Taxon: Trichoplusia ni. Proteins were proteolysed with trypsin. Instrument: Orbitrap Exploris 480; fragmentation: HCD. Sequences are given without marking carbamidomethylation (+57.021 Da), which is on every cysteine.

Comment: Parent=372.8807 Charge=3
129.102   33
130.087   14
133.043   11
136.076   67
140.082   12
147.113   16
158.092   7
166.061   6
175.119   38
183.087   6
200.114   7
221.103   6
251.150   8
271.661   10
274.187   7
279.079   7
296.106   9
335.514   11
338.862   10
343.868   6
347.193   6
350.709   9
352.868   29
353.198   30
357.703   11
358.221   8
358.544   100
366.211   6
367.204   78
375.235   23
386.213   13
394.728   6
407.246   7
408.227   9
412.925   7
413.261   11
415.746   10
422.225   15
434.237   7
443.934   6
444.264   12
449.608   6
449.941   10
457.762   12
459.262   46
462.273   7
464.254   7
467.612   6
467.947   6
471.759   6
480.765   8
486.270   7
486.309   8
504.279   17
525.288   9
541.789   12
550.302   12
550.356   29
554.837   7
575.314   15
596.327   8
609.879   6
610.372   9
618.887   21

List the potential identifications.
  [Carbamyl]-RSVRAETVR, 0.90

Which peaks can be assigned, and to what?
158.092 = y1-NH3, 175.119 = y1, 200.114 = b1, 271.661 = b4++, 274.187 = y2, 358.221 = a3, 366.211 = y6++, 367.204 = parent-NH3+++, 375.235 = y3, 386.213 = b3, 415.746 = y7++, 422.225 = b7++, 459.262 = y8++, 471.759 = b8++, 486.270 = y4-H2O, 504.279 = y4, 525.288 = b4-NH3, 575.314 = y5, 596.327 = b5-NH3

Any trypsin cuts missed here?
Missed sites: 2, after R1 and R4.

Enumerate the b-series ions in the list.
b1, b3, b4, b7 and b8.

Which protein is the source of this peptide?
40S ribosomal protein S10 (LOC113508227, A0A7E5X3M5), residues 94 to 102.

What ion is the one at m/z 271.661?
The identity of the m/z 271.661 peak is b4++: the first 4 residues (RSVR), charge 2+.